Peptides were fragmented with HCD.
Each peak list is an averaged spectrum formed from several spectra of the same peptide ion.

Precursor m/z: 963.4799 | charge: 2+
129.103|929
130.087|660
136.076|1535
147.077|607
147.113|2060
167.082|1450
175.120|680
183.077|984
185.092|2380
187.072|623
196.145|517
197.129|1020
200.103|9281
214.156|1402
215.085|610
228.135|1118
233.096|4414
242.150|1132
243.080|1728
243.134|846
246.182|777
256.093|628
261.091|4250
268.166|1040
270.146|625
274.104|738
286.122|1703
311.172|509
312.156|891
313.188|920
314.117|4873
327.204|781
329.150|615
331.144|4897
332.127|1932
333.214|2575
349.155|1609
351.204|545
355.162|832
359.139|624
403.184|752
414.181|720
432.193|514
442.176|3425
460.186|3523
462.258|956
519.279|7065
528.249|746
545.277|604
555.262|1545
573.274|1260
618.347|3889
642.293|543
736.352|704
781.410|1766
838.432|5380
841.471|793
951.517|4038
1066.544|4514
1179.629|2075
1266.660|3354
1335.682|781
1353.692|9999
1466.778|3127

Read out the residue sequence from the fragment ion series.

A precursor at m/z 963.4799 with charge 2+ means a neutral mass of 1924.945 Da.

y series, read from the C-terminus, starting from water plus a proton (19.018):
y1 147.113: +128.095 = K
y2 246.182: +99.069 = V
y3 333.214: +87.032 = S
y4 462.258: +129.044 = E
y5 519.279: +57.021 = G
y6 618.347: +99.068 = V
y7 781.410: +163.063 = Y
y8 838.432: +57.022 = G
y9 951.517: +113.085 = L/I
y10 1066.544: +115.027 = D
y11 1179.629: +113.085 = L/I
y12 1266.660: +87.031 = S
y13 1353.692: +87.032 = S
y14 1466.778: +113.086 = L/I
Gap from the last y ion to MH+: 459.17 = a gap that this step does not resolve

For the b series, read from the N-terminus and start from a proton (1.007):
b2 261.091: +260.084 = maybe E + M; order not shown
b3 332.127: +71.036 = A
b4 460.186: +128.059 = Q
b5 573.274: +113.088 = L/I

That gives [260.084]AQLSSLDLGYVGESVK; these steps do not settle the rest. L is written for L/I.

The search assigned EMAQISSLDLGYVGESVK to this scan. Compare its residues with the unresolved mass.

EM weighs 260.083, for the gap of 260.084.
Peptide mass: 1924.945 Da (calculated).

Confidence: 99%
Peak annotations: 129.10: y1-H2O; 130.09: y1-NH3; 136.08: imm Y; 147.11: y1; 187.07: int. GE; 200.10: int. AQ; 214.16: int. QI-CO; 233.10: a2; 242.15: int. QI; 243.08: b2-H2O; 246.18: y2; 256.09: int. GES-H2O; 261.09: b2; 274.10: int. GES; 313.19: int. AQI; 314.12: b3-H2O; 331.14: int. MAQ; 332.13: b3; 333.21: y3; 403.18: int. SSLD; 432.19: a4; 442.18: b4-H2O; 460.19: b4; 462.26: y4; 519.28: y5; 545.28: a5; 555.26: b5-H2O; 573.27: b5; 618.35: y6; 642.29: b6-H2O; 781.41: y7; 838.43: y8; 951.52: y9; 1066.54: y10; 1179.63: y11; 1266.66: y12; 1335.68: y13-H2O; 1353.69: y13; 1466.78: y14